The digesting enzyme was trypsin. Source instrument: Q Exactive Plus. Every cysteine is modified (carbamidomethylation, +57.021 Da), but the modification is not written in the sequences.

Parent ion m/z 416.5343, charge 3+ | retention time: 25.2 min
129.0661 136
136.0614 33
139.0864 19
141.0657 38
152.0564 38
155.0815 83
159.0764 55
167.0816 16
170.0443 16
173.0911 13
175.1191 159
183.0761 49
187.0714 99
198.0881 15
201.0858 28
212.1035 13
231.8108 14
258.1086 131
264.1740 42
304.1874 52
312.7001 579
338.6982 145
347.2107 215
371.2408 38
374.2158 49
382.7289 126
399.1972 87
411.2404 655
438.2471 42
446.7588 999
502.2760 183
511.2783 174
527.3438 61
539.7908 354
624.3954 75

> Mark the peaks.
y1 +R = 175.1191, y4 +PVR = 527.3438, y4++ = 264.1740, y5 +P = 624.3954, y5++ = 312.7001, b2 +AG = 129.0661, b3 +E = 258.1086, y5-NH3++ = 304.1874, y6-H3PO4++ = 347.2107, y7-H3PO4++ = 382.7289, y8-H3PO4++ = 411.2404, y9-H3PO4++ = 446.7588, y10-H3PO4++ = 511.2783, y11-H3PO4++ = 539.7908, GE-CO internal = 159.0764, EA-CO internal = 173.0911, EA-H2O internal = 183.0761, GE internal = 187.0714, EA internal = 201.0858

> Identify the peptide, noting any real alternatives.
AGEAGAS(+79.97)PPVRR
Conf.: firm, 99%

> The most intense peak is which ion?
The ion y9-H3PO4++ accounts for m/z 446.7588: the last 9 residues (AGASPPVRR), charge 2+ after loss of phosphoric acid.

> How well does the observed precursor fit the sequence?
Using the theoretical m/z of 416.5346, one obtains an error of -0.7 ppm.

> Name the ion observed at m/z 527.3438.
The peak at m/z 527.3438 belongs to y4, i.e. the last 4 residues (PVRR), charge 1+.

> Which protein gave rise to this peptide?
Beta-2-syntrophin (SNTB2, Q13425), residues 104 to 115.